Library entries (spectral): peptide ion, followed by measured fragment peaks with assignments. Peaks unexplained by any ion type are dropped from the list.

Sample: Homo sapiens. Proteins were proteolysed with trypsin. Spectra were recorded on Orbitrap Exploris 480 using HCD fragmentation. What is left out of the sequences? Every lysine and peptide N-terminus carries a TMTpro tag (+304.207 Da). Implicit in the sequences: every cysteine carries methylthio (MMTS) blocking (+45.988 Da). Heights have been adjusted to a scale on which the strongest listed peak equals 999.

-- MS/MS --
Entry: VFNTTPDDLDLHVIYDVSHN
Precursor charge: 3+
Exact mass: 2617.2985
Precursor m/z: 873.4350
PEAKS
(110.072, 999) [imm. H] (120.081, 163) [imm. F] (136.076, 124) [imm. Y]
(213.087, 109) [int. PD] (225.098, 150) [int. SH] (270.120, 168) [y2]
(305.215, 108) [cleaved tag] (328.115, 89) [int. PDD] (350.218, 42) [int. LHV]
(357.153, 116) [y3] (366.178, 52) [int. DLH] (376.288, 44) [a1]
(392.183, 44) [int. IYD] (404.283, 223) [b1] (441.197, 43) [int. PDDL]
(456.220, 40) [y4] (551.352, 137) [b2] (556.225, 178) [int. PDDLD]
(665.395, 136) [b3] (748.430, 56) [b4-H2O] (766.444, 100) [b4]
(836.932, 54) [b12++] (849.475, 73) [b5-H2O] (867.491, 148) [b5]
(1422.713, 85) [b10] (1535.794, 46) [b11] (1536.804, 49) [b11 13C]
Conf.: almost certain, 99%

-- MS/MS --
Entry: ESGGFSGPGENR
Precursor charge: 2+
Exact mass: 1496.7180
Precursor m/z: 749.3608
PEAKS
(112.087, 258) [imm. R-NH3] (120.081, 194) [imm. F] (158.092, 123) [y1-NH3]
(175.119, 795) [y1] (272.135, 322) [y2-NH3] (284.125, 266) [int. PGE]
(289.162, 999) [y2] (305.215, 514) [cleaved tag] (341.146, 141) [int. GPGE]
(406.263, 208) [a1] (434.256, 471) [b1] (555.252, 367) [y5-NH3]
(572.279, 362) [y5] (612.274, 290) [y6-NH3] (629.300, 418) [y6]
(635.332, 468) [b4] (699.305, 128) [y7-NH3] (716.333, 184) [y7]
(754.408, 178) [a5] (782.400, 135) [b5] (863.402, 127) [y8]
(869.433, 239) [b6] (926.458, 251) [b7] (977.442, 212) [y10]
(1047.455, 133) [y11-NH3] (1064.475, 599) [y11]
Conf.: almost certain, 99%

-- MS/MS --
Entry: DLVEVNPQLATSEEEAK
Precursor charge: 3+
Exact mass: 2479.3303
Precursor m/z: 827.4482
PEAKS
(198.124, 117) [int. PQ-CO] (214.119, 136) [int. VN] (226.119, 556) [int. PQ]
(305.214, 232) [cleaved tag] (339.203, 129) [int. PQL] (340.163, 60) [int. NPQ]
(420.242, 189) [b1] (451.320, 553) [y1] (505.332, 143) [a2]
(522.358, 341) [y2] (533.327, 278) [b2] (632.394, 490) [b3]
(651.402, 205) [y3] (761.437, 999) [b4] (780.444, 77) [y4]
(832.514, 61) [a5] (860.504, 578) [b5] (909.486, 159) [y5]
(946.556, 62) [a6] (974.549, 786) [b6] (996.521, 136) [y6]
(1097.570, 91) [y7] (1168.600, 84) [y8] (1199.664, 74) [b8]
Conf.: almost certain, 99%